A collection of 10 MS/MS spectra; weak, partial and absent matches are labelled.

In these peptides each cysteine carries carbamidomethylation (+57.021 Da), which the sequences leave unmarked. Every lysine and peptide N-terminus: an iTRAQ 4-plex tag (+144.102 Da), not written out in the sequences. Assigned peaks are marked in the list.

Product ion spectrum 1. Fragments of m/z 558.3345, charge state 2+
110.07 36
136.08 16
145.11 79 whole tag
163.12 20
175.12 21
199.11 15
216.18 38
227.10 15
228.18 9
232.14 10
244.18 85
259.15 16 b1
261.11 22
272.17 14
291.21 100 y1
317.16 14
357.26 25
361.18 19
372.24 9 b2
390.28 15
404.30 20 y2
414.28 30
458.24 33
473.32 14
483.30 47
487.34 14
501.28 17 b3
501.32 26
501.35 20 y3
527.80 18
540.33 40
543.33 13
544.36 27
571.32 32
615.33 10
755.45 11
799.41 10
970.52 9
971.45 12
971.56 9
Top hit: NLENPIK
Confidence: 0.99

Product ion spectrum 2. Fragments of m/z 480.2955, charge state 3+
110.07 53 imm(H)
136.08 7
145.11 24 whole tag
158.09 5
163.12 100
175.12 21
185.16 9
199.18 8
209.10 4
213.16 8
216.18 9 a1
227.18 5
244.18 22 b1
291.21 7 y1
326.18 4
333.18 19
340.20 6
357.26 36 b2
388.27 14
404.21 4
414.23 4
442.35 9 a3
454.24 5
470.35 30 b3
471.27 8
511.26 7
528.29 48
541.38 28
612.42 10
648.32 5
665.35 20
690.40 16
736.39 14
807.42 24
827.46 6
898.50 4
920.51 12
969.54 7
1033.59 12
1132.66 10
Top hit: VLLLHLEEGK
Confidence: 0.40

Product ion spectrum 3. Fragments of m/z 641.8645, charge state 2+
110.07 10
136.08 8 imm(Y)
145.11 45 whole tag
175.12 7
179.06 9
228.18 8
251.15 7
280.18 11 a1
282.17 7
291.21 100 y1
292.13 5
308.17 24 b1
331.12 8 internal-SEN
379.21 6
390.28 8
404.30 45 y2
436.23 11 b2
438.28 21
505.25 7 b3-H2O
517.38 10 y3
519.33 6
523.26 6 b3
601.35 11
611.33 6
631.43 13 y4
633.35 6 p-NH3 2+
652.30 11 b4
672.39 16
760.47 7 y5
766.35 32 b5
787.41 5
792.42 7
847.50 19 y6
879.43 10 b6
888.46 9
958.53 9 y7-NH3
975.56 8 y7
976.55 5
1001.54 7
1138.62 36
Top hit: YQSENILK
Confidence: 0.99

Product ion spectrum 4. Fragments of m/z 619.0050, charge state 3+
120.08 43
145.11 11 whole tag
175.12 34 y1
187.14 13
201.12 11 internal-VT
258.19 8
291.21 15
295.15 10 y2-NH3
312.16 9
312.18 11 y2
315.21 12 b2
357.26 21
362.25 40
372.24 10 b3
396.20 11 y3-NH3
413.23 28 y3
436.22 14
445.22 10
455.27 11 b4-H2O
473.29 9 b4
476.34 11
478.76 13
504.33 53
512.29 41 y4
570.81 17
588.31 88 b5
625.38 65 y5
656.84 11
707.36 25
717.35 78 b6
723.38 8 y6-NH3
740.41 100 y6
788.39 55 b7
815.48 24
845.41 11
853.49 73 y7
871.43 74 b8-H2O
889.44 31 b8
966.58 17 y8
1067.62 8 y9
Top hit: GIGTDEATIIDIVTHR
Confidence: 0.99

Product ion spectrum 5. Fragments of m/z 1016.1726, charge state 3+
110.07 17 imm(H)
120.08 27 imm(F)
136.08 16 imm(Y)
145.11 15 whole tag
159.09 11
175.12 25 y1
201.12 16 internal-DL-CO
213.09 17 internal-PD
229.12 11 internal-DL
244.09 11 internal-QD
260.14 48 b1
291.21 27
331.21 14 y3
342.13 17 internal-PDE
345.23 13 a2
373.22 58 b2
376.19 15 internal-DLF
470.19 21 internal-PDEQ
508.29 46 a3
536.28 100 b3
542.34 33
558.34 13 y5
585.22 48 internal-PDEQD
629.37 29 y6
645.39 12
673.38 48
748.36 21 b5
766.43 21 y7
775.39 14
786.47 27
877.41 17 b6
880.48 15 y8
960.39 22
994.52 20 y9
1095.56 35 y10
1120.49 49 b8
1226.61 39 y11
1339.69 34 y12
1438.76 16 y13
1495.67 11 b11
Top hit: DLYPDEQDLFDIVLMTNNHAQVGVR
Confidence: 0.99

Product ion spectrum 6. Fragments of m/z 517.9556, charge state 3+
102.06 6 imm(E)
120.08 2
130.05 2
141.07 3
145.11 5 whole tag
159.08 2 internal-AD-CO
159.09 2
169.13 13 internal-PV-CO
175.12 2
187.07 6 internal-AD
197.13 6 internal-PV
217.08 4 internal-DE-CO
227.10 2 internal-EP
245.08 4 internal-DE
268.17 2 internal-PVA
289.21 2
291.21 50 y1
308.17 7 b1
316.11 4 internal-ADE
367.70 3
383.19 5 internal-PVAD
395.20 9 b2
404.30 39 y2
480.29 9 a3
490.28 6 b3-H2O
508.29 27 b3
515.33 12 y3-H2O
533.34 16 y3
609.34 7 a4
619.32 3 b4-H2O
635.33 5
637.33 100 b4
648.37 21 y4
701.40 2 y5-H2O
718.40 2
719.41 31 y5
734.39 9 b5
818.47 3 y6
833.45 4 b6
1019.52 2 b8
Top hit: YSLEPVADELK
Confidence: 0.99

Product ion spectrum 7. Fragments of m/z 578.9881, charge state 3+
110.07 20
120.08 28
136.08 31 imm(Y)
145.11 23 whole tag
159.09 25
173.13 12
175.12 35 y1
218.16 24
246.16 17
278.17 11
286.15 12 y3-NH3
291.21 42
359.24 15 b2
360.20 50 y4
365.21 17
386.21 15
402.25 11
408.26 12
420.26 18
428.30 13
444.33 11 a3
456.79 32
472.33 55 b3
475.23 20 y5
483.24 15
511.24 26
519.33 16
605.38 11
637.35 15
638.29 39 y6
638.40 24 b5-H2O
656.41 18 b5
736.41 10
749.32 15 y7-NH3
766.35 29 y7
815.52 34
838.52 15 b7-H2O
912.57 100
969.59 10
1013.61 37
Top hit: LTLPSLSLQYDGAGR
Confidence: 0.98

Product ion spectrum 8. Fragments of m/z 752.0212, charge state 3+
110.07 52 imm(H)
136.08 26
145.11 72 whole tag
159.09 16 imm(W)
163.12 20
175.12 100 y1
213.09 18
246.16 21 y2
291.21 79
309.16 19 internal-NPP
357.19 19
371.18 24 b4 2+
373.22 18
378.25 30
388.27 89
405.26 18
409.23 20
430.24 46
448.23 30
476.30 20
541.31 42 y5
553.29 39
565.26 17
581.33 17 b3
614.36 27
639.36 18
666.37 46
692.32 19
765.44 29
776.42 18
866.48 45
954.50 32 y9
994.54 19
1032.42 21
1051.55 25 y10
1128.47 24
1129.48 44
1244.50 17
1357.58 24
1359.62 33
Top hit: WLHCMTDDPPTTNPPTAR
Confidence: 0.90

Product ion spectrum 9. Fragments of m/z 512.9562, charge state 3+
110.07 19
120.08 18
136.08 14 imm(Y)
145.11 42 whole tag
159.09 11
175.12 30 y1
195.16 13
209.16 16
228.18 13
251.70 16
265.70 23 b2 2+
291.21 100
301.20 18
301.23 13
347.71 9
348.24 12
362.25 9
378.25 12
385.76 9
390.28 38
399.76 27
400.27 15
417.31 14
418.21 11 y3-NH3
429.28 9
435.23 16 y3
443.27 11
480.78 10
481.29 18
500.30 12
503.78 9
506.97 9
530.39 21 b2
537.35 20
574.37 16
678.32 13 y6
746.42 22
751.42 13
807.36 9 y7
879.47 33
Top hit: LKVTEGGEPYR
Confidence: 0.98

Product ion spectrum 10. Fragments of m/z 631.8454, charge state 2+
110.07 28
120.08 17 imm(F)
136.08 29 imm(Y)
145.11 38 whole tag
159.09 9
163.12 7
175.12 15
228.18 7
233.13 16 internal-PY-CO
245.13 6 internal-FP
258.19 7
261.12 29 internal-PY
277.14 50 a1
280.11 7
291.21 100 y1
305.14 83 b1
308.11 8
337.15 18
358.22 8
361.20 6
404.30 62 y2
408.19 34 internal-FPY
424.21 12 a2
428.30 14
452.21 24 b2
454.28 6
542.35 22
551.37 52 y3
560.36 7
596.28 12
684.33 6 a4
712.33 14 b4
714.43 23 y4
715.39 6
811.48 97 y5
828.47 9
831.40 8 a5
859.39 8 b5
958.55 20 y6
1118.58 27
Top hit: CFPYFLK
Confidence: 0.99

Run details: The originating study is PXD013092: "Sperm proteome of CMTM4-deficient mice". The origin of the sample is Mus musculus. The sample: material: sperm; itraq mix: Cmtm4 knockout and wild type. Protease used: trypsin. Measured on Q Exactive.